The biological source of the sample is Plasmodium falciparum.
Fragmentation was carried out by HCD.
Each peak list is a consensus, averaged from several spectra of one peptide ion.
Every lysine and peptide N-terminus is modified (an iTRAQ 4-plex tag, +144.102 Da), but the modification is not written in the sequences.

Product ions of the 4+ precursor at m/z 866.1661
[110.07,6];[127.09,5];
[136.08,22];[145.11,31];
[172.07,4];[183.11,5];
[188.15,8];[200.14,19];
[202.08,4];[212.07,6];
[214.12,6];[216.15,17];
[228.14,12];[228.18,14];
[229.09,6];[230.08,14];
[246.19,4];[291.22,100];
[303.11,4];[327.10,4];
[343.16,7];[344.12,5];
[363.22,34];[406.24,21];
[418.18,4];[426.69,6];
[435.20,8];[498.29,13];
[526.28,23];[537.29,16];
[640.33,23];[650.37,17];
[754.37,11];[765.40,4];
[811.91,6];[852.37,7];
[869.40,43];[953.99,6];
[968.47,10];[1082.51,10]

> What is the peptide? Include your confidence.
AFYNNDVNIDNMGNINNKENNDLMDK
Reliability: 99%

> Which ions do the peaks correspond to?
291.22 y1, 406.24 y2, 537.29 y3, 650.37 y4, 765.40 y5, 811.91 y11^2, 953.99 y14^2, 216.15 b1, 363.22 b2, 526.28 b3, 640.33 b4, 754.37 b5, 869.40 b6, 968.47 b7, 1082.51 b8, 852.37 b6-NH3, 188.15 a1, 498.29 a3, 172.07 internal GN, 200.14 internal NI-CO, 202.08 internal ND-CO, 214.12 internal VN, 228.14 internal NI, 229.09 internal NN, 230.08 internal ND, 303.11 internal NMG, 343.16 internal NID, 344.12 internal NND, 136.08 imm. Y, 145.11 cleaved tag

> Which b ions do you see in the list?
b1, b2, b3, b4, b5, b6, b7 and b8.